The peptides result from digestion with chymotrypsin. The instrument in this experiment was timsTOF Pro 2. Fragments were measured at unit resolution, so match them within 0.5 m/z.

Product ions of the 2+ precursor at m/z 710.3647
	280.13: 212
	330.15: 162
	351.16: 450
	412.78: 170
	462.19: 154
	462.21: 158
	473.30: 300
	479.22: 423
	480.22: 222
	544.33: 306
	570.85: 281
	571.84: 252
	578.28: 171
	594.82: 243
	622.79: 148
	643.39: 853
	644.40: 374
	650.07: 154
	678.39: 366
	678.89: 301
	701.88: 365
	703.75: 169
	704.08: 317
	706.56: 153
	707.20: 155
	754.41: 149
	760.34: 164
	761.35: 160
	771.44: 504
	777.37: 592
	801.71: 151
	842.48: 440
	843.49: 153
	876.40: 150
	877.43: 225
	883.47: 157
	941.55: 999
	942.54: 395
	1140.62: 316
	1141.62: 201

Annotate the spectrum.
b10 941.55, b7 643.39, y7 777.37, b8 771.44, y3 351.16, b9 842.48, y4 479.22, b10 isotope 942.54, b7 isotope 644.40, b12 1140.62, b6 544.33, b5 473.30, b12++ 570.85, y2 280.13, b12 isotope 1141.62, y5 578.28, y7-NH3 760.34, y4-NH3 462.21, b9 isotope 843.49, y8 876.40, b8-NH3 754.41

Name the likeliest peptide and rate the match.
GTSKVAVQAVQAM[Oxidation]N
Confidence: near certain

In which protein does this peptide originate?
Guanylate kinase (GUK1, Q16774), residues 82 to 95.

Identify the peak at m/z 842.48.
Identity of m/z 842.48: b9 - the first 9 residues (GTSKVAVQA), charge 1+.